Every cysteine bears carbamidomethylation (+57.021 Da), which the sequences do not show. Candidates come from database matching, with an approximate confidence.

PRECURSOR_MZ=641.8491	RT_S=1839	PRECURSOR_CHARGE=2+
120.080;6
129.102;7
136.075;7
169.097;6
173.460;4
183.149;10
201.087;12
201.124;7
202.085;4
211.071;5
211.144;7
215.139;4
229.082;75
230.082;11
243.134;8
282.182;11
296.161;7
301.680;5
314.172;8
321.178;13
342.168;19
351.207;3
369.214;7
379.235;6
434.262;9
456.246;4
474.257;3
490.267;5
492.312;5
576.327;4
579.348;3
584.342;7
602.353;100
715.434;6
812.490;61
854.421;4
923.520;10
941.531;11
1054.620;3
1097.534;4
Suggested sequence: (+42.01)-ADIEPIPALSSK, 0.85
Error: +1.6 ppm | Bonds covered: 7 of 11 | Protein's organism: Fusobacterium nucleatum
Annotated peaks: y3 (321.178), y4 (434.262), y6 (602.353), y6++ (301.680), y7 (715.434), y8 (812.490), y9 (941.531), y10 (1054.620), b2 (229.082), b3 (342.168), y1-H2O (129.102), y6-H2O (584.342), y9-H2O (923.520), b2-H2O (211.071), a2 (201.087), a3 (314.172), int PA (169.097), int PI-CO (183.149), int LS (201.124), int PI (211.144), int IE-CO (215.139), int IE (243.134), int IPA (282.182), int PALS (369.214), int PIPA (379.235), int PALSS (456.246), int PIPALS (579.348)

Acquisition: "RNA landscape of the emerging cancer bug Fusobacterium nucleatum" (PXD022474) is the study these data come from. Source species: Fusobacterium nucleatum subsp. nucleatum ATCC 23726. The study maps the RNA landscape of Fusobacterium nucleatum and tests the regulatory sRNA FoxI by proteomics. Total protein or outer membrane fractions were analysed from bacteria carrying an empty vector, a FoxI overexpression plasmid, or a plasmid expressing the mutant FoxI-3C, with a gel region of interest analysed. Experimental condition: strain: ATCC 23726. The proteins had been digested by trypsin. Peptides were fragmented with HCD and the spectra were recorded on Orbitrap Fusion.